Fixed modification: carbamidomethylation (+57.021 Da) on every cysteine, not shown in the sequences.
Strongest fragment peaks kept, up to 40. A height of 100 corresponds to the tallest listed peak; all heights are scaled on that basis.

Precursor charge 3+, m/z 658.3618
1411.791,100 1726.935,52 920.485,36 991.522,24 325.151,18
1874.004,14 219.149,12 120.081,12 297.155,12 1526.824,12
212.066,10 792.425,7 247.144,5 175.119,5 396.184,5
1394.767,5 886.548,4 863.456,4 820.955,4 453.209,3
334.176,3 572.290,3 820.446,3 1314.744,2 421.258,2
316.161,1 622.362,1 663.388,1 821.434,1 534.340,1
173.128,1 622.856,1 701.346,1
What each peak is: 175.119 (y1 +R), 886.548 (y7), 1314.744 (y11), 1411.791 (y12 +P), 1526.824 (y13 +D), 1726.935 (y15 +SL), 1874.004 (y16 +F), 247.144 (b2 +VF), 334.176 (b3 +S), 1394.767 (y12-17), 219.149 (a2), 120.081 (immonium F)
Sequence: VFSLDPALEDEVTLLRR (almost certain)
Elemental formula: C88H145N23O28
Calculated monoisotopic mass: 1972.0629 Da
Mass error: +0.3 ppm
Share of listed intensity explained: 62%
Bond coverage: 8 of 16
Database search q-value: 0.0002
Species: Trichoplusia ni
Neutral mass: 1972.064 Da
Residues the ladder does not order: A7-D10, E11-R16

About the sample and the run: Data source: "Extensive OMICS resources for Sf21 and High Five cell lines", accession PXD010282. Organisms in this study: Spodoptera frugiperda and Trichoplusia ni. Sample conditions: strain: High Five; material: cells; extract: tryptic peptides, high pH reversed-phase prefractionated; method: MaxQuant Andromeda peak list, HCD FTMS. Protein digestion was performed with trypsin. The software merged each recognised isotope cluster into one peak at charge 1.